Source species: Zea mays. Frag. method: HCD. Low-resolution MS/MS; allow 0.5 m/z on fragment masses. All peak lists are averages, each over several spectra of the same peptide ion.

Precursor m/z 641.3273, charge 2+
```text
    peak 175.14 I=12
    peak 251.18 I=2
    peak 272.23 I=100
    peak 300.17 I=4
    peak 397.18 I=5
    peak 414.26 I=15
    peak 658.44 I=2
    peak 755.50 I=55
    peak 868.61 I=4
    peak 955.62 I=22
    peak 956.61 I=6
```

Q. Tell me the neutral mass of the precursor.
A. 1280.640 Da, the result of (m/z minus 1.00728) times 2.

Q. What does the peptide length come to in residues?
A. It contains 11 residues.

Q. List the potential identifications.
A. YYSLPALSDPR
Confidence: confident

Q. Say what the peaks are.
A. 175.14 -> y1; 272.23 -> y2; 397.18 -> b3-NH3; 414.26 -> b3; 658.44 -> y6; 755.50 -> y7; 868.61 -> y8; 955.62 -> y9; 956.61 -> y9 13C

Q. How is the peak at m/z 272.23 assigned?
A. Assignment for m/z 272.23: y2, i.e. the last 2 residues (PR), charge 1+.

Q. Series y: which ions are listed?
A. y1, y2, y6, y7, y8 and y9.

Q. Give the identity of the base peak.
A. You are looking at y2 at m/z 272.23, which corresponds to the last 2 residues (PR), charge 1+.

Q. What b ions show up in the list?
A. b3.